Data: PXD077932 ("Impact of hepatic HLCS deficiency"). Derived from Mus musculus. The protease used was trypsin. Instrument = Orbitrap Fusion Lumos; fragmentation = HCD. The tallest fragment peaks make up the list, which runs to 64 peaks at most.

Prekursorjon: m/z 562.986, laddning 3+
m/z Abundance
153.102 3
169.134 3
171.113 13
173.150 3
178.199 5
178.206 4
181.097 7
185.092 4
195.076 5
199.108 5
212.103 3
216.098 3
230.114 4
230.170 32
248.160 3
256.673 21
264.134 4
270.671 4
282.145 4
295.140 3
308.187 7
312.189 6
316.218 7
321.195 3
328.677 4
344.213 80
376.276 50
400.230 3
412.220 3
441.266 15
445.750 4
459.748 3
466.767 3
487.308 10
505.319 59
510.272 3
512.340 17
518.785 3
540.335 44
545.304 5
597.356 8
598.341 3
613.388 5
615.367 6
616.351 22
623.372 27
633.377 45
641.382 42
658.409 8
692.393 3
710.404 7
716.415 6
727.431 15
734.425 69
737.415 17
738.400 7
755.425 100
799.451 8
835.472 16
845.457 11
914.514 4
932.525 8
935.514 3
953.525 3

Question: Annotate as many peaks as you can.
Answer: y1 (376.276) | y2 (505.319) | y3 (633.377) | y4 (734.425) | y5 (835.472) | y6 (932.525) | y6^2 (466.767) | b1 (344.213) | b2 (441.266) | b3 (540.335) | b4 (641.382) | b5 (755.425) | b7 (953.525) | y2-18 (487.308) | y3-18 (615.367) | y3-17 (616.351) | y3-18^2 (308.187) | y4-18 (716.415) | y6-18 (914.514) | b4-18 (623.372) | b5-18 (737.415) | b5-17 (738.400) | b7-18 (935.514) | a1 (316.218) | a3 (512.340) | a4 (613.388) | a5 (727.431) | int(PT-28) (171.113) | int(PT-18) (181.097) | int(PT) (199.108) | int(NP) (212.103) | int(TN) (216.098) | int(TQ) (230.114) | int(PVTN) (412.220) | intact tag (230.170)

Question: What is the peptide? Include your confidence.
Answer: (+229.16)-NPVTNPTTQEK(+229.16) (almost certain, 99%)

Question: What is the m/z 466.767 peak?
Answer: Ion: y6^2. m/z: 466.767. Corresponds to the last 6 residues (PTTQEK), charge 2+.